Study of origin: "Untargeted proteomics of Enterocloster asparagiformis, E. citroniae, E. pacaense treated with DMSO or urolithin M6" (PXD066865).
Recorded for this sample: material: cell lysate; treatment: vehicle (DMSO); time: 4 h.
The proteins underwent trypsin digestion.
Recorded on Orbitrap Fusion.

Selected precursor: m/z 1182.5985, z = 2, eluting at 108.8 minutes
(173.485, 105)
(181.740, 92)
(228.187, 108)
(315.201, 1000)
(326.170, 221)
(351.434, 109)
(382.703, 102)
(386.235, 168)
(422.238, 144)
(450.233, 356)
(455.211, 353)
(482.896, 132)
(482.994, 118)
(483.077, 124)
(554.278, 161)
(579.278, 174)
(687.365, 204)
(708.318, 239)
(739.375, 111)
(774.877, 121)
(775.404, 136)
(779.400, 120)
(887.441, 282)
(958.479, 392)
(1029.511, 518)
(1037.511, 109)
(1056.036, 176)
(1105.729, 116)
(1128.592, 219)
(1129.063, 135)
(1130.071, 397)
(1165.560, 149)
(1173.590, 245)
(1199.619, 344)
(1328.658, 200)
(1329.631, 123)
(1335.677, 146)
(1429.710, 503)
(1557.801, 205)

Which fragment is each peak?
315.201 (y3), 386.235 (y4), 687.365 (y7), 887.441 (y9), 958.479 (y10), 1029.511 (y11), 1128.592 (y12), 1199.619 (y13), 1328.658 (y14), 1429.710 (y15), 1557.801 (y16), 779.400 (y16++), 1056.036 (y21++), 450.233 (b5), 579.278 (b6), 708.318 (b7), 1165.560 (b11), 1335.677 (b13), 739.375 (b15++), 422.238 (a5), 1173.590 (parent-H2O++), 326.170 (int(PVE)), 455.211 (int(PVEE)), 554.278 (int(PVEEV))

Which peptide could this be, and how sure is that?
[Gln->pyro-Glu]-QAAPVEEVKTEAVAAAETEAAPAK (very strong, 99%)

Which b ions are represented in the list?
b5, b6, b7, b11, b13 and b15.

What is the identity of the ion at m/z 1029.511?
Identity of m/z 1029.511: y11 - the last 11 residues (AAAETEAAPAK), charge 1+.

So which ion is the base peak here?
m/z: 315.201 | Ion: y3 | Description: the last 3 residues (PAK), charge 1+

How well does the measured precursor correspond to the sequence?
Against the calculated m/z of 1182.6001, the error is -1.3 ppm.